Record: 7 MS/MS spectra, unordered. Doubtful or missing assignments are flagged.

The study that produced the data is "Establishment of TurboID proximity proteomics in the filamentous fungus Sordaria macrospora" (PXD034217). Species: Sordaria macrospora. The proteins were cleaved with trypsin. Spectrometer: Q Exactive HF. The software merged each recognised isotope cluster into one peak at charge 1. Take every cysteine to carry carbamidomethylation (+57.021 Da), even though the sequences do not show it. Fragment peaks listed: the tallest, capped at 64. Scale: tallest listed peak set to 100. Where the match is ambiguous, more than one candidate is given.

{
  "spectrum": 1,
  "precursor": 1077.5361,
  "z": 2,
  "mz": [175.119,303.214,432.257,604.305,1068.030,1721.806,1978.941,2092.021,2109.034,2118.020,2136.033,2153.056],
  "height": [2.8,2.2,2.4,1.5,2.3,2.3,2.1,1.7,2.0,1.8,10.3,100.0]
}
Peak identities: {"y(1)": 175.119, "y(3)": 432.257, "parent-NH3^2+": 1068.030, "y(2)": 303.214, "y(17)-NH3": 1978.941, "y(5)": 604.305}
Proposed peptide: RFENSVITEEITEGDEKR at M+2
Confidence: tentative
Other contenders: RFEN[Deamidated]SVITEEITEGDEKR at M+1 (speculative)

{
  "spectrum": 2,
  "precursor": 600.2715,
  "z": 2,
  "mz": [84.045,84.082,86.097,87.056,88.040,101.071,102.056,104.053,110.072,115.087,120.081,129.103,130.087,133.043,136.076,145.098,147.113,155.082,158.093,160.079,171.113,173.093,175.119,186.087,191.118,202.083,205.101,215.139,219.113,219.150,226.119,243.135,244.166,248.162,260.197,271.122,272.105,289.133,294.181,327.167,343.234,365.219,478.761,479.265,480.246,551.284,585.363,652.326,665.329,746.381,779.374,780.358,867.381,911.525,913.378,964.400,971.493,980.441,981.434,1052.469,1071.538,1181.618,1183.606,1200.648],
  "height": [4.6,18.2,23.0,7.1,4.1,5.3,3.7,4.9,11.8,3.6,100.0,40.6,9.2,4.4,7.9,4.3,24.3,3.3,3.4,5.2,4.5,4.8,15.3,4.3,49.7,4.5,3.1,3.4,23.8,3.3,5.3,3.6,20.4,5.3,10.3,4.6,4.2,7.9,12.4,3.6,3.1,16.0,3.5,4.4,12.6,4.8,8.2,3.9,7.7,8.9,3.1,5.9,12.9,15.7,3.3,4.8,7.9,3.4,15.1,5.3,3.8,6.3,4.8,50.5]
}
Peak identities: {"imm. F": 120.081, "a(2)": 191.118, "y(1)-H2O": 129.103, "y(1)": 147.113, "b(2)": 219.113, "imm. K-NH3": 84.082, "y(3)": 365.219, "y(9)": 981.434, "y(8)": 867.381, "y(4)": 480.246, "y(2)": 294.181, "y(1)-NH3": 130.087, "y(6)": 665.329, "imm. N": 87.056, "y(7)": 780.358, "y(10)": 1052.469, "y(9)-NH3": 964.400, "y(5)": 551.284, "internal NS": 202.083, "internal AN": 186.087, "imm. D": 88.040, "internal AN-CO": 158.093}
Proposed peptide: FANSDNAN[Deamidated]AFK
Confidence: firm
Other contenders: none close
Modifications: deamidation on N8; Source protein: RanBD1 domain-containing protein (SMACR_01879, A0A8S8ZYP0); Protein positions: 204-214

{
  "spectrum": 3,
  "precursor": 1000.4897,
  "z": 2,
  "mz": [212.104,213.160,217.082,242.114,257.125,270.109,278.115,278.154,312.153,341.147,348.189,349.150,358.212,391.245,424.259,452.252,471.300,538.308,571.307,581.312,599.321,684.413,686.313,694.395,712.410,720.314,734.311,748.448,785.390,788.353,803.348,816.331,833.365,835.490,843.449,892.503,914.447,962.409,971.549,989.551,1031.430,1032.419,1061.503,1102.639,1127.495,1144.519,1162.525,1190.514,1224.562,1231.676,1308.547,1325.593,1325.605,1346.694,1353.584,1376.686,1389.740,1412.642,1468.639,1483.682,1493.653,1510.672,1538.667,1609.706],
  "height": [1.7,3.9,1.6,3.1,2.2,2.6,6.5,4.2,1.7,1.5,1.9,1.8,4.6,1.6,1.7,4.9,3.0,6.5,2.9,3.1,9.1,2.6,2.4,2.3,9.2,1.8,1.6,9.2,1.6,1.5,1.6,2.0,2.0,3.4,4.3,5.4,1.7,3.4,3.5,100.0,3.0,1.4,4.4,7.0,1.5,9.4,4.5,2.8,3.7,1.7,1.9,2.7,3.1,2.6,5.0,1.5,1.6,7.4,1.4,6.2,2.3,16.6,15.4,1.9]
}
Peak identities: {"y(12)": 1412.642, "y(13)": 1483.682, "y(9)": 1061.503, "y(10)": 1224.562, "y(11)": 1325.605, "y(6)": 686.313, "y(7)": 785.390}
Proposed peptide: FAANLASTYFEVDTSHAR
Confidence: good
Other contenders: none close
Modifications: none; Source protein: Uncharacterized protein (SMACR_08935, A0A8S8ZPW9); Protein positions: 353-370

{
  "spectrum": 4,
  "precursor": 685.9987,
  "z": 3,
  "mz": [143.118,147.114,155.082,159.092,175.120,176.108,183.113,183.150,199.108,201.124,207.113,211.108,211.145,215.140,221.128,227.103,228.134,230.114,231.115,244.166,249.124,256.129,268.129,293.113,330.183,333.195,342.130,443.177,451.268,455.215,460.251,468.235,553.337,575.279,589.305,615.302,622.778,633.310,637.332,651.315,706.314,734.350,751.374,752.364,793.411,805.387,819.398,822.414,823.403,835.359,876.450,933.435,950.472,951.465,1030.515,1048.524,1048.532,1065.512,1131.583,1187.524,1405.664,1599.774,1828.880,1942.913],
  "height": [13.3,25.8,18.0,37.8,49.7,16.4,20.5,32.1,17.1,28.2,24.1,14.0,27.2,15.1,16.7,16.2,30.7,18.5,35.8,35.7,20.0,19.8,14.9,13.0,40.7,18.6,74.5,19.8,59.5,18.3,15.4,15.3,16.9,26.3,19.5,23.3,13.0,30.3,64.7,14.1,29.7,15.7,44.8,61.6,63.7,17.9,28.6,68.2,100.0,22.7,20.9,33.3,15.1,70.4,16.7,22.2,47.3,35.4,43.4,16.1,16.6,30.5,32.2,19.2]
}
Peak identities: {"internal PED": 342.130, "y(7)": 822.414, "y(5)": 637.332, "y(3)": 451.268, "y(1)": 175.120, "y(6)": 751.374, "b(3)-H2O": 330.183, "b(2)-H2O": 231.115, "b(6)-H2O": 633.310, "b(2)": 249.124, "internal TPED": 443.177, "internal PEDL": 455.215, "y(7)-NH3": 805.387, "a(2)": 221.128, "y(6)-NH3": 734.350, "y(8)": 950.472, "b(6)": 651.315}
Proposed peptide: FTVMATPEDLQANADYIR at M+1
Confidence: fair
Other contenders: FTVMATPEDLQ[Deamidated]ANADYIR (speculative)

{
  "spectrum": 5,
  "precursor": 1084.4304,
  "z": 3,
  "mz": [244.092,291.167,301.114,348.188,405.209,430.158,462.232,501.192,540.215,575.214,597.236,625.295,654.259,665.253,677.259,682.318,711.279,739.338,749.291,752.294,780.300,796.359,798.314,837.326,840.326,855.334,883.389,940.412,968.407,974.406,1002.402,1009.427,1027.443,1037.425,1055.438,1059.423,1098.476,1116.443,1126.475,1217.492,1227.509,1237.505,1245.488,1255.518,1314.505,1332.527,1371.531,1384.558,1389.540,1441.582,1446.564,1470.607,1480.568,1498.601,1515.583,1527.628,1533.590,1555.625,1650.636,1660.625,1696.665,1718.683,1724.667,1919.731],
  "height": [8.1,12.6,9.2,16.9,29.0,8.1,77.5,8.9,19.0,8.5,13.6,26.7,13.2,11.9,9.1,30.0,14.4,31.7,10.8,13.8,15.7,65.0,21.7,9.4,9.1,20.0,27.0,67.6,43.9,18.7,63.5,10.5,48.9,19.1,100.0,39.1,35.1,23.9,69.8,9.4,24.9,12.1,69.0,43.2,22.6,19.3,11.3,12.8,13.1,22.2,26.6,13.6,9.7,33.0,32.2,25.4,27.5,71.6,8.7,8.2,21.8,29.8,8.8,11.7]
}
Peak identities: {"y(13)": 1055.438, "y(6)": 462.232, "y(19)": 1555.625, "y(14)": 1126.475, "b(16)": 1245.488, "y(12)": 940.412, "y(10)": 796.359, "b(13)": 1002.402, "y(15)": 1255.518, "b(14)": 1059.423, "y(18)": 1498.601, "b(20)-H2O": 1515.583, "y(9)": 739.338, "y(8)": 682.318, "y(20)": 1718.683, "y(5)": 405.209, "b(20)": 1533.590, "y(11)": 883.389, "y(7)": 625.295, "b(19)": 1446.564, "b(15)": 1116.443, "b(17)-H2O": 1314.505, "y(17)": 1441.582, "b(21)": 1696.665, "b(11)": 798.314, "b(12)": 855.334, "b(17)": 1332.527, "y(13)-H2O": 1037.425, "b(7)": 540.215, "a(13)": 974.406, "y(4)": 348.188, "b(11)-H2O": 780.300, "b(10)": 711.279, "b(8)": 597.236, "b(9)": 654.259, "b(18)": 1389.540, "y(16)": 1384.558, "y(3)": 291.167, "y(15)-H2O": 1237.505, "b(18)-H2O": 1371.531, "b(12)-H2O": 837.326, "a(16)": 1217.492, "internal GGGE": 301.114, "internal GGE": 244.092}
Proposed peptide: GGSGGSHGGGSGFGGESGGSYGGGEEAS[Formyl]GSGGGYGGGSGK
Confidence: fair
Other contenders: none close

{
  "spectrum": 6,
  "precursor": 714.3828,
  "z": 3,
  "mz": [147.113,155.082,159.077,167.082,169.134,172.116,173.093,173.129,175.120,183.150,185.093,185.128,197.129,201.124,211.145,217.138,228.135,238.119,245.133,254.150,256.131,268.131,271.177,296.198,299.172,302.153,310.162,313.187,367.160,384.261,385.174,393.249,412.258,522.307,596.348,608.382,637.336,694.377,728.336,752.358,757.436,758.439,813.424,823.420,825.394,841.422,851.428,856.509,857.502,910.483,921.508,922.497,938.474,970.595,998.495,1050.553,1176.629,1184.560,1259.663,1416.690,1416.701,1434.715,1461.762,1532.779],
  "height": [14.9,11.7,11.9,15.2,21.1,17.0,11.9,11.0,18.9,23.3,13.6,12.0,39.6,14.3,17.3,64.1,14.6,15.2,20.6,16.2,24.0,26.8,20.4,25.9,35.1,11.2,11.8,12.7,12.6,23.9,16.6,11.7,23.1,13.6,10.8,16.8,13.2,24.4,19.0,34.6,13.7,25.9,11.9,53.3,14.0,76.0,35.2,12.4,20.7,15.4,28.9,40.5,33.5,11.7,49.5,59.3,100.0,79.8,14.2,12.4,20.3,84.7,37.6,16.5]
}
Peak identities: {"y(14)": 1434.715, "y(10)": 1050.553, "y(7)": 823.420, "y(8)": 922.497, "internal AAGV": 299.172, "internal VPV": 296.198, "y(6)": 694.377, "internal PGT": 256.131, "a(5)": 384.261, "b(5)": 412.258, "y(14)-H2O": 1416.701, "b(7)": 608.382, "internal PGTE": 385.174, "internal GVP": 254.150, "internal PGT-H2O": 238.119, "y(1)": 147.113, "internal AGV": 228.135, "b(4)": 313.187, "b(2)": 185.128, "internal PVVP": 393.249}
Proposed peptide: IAAGVPVVPGTEGAVETFEAVK
Confidence: good
Other contenders: none close
Modifications: none; Source protein: Pyruvate carboxylase (SMACR_05967, A0A8S8ZUM7); Protein positions: 147-168

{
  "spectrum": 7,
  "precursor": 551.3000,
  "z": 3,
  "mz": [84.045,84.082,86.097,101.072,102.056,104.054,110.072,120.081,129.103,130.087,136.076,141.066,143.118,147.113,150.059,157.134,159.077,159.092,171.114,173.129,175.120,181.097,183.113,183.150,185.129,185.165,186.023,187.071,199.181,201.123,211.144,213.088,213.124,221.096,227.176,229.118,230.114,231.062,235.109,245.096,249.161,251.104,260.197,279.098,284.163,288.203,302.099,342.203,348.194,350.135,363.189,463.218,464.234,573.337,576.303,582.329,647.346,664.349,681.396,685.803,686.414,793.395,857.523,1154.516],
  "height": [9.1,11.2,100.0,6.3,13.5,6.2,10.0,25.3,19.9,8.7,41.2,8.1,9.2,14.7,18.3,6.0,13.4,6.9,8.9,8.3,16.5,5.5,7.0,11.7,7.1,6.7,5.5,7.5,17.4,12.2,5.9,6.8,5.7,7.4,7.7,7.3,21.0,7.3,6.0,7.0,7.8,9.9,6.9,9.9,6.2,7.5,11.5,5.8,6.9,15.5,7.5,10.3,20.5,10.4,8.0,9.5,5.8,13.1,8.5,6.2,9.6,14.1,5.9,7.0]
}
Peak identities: {"imm. L/I": 86.097, "imm. Y": 136.076, "y(4)": 464.234, "y(1)-H2O": 129.103, "a(2)": 199.181, "internal DYA": 350.135, "y(1)": 147.113, "y(7)": 793.395, "imm. E": 102.056, "y(6)": 664.349, "imm. K-NH3": 84.082, "internal LDYA": 463.218, "imm. E-H2O": 84.045, "y(1)-NH3": 130.087, "b(5)": 576.303, "b(2)": 227.176, "y(3)": 363.189, "internal YAL": 348.194, "b(3)": 342.203}
Proposed peptide: LLDYALAVETVTTS[Formyl]K
Confidence: tentative
Other contenders: LLDYALAVETVTT[Formyl]SK (speculative)
Source protein: ATP citrate synthase (acl1, A0A8S8ZNB4); Protein positions: 563-577